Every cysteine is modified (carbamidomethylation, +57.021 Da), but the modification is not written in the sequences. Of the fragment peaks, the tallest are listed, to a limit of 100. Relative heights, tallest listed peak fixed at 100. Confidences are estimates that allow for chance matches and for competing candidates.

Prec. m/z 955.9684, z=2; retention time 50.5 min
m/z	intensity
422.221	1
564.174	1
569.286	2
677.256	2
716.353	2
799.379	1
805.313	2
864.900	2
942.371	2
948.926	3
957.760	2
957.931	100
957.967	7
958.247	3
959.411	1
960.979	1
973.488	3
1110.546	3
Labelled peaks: -
ID: EDISNYQVEQAQVFLK (prob. 60%)

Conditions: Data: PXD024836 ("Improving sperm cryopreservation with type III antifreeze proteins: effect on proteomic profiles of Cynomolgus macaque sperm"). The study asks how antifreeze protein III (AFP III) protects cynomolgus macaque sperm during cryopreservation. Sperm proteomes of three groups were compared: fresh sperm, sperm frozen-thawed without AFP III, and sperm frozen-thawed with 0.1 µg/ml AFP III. Sample details: organism: Macaca fascicularis; material: sperm. The peptides result from digestion with trypsin. Mass spectrometer used: timsTOF Pro.